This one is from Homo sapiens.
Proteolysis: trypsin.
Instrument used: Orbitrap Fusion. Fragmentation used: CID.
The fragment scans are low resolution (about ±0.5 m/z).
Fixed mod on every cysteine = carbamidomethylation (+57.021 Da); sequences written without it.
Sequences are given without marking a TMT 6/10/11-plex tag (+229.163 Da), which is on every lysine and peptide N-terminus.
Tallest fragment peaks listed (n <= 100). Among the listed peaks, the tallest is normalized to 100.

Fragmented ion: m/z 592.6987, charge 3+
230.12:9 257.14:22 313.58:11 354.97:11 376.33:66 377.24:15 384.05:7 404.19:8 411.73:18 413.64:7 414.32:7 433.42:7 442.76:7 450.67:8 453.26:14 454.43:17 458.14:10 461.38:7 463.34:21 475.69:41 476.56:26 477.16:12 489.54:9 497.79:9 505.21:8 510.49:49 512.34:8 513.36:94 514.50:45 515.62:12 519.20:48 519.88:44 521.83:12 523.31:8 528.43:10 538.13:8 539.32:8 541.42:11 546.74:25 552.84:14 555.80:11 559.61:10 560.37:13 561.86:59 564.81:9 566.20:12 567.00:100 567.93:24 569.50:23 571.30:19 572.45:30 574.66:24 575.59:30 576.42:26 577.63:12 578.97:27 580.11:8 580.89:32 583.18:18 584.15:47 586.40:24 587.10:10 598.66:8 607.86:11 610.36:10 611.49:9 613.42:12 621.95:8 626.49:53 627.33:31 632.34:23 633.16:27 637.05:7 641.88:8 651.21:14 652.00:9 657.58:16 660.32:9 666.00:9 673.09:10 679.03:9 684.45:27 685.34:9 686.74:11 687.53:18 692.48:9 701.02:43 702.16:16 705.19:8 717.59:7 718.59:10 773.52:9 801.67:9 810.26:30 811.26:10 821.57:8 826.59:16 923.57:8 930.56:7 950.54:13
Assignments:
m/z 376.33: y1
m/z 377.24: y1 M+1
m/z 475.69: b6^2
m/z 510.49: b7-18^2
m/z 513.36: y2
m/z 519.20: b7^2
m/z 567.00: b8-18^2
m/z 571.30: b3
m/z 626.49: y3
m/z 632.34: b9^2
m/z 684.45: b4
m/z 685.34: b4 M+1
m/z 701.02: b10^2
m/z 717.59: y10^2
m/z 821.57: b5
m/z 826.59: y5
m/z 950.54: b6
Possible sequences:
* LDLIHESILHK (confidence 99%)
Mods: only the fixed ones
Elemental formula: C76[13C]8H140N18[15N]2O21
Calculated monoisotopic mass: 1775.0711 Da
Error: +1.8 ppm
Explained intensity: 33%
Cleavages seen: 9 of 10
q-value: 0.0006
Taxon: Homo sapiens
Observed mass: 1775.074 Da